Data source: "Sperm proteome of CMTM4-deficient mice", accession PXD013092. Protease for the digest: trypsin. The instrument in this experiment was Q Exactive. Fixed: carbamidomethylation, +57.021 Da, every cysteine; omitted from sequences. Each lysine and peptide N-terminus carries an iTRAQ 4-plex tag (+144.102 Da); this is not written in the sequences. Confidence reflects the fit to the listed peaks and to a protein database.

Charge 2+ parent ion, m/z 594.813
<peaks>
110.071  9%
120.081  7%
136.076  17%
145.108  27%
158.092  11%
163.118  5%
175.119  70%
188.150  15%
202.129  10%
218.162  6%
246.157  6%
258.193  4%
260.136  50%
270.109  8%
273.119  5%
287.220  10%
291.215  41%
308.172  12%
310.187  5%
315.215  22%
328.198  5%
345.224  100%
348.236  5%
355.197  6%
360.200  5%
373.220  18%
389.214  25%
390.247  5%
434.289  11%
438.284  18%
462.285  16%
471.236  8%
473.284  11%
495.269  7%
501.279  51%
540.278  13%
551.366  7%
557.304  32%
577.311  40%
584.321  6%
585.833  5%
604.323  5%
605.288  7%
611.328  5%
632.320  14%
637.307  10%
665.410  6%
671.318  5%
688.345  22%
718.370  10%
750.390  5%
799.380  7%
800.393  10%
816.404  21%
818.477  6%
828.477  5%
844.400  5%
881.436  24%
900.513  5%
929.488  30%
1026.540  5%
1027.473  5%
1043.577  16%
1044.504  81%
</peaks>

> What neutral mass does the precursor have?
1187.611 Da, where the mass equals 2 times (m/z − 1.00728).

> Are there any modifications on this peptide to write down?
No, nothing to report.

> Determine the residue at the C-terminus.
Residue: arginine (R).

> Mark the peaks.
145.108: tag ion
158.092: y1-17
175.119: y1
260.136: b1
270.109: int(PDG)
328.198: y3-17
345.224: y3
373.220: b2
473.284: a3
501.279: b3
540.278: y5-17
557.304: y5
604.323: a4
632.320: b4
671.318: y6-17
688.345: y6
799.380: y7-17
816.404: y7
844.400: b6
929.488: y8

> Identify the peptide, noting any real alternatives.
DIQMPDGIR
Match confidence: 0.99

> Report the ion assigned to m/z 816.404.
m/z 816.404 represents y7, namely the last 7 residues (QMPDGIR), charge 1+.

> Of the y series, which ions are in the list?
y1, y3, y5, y6, y7 and y8.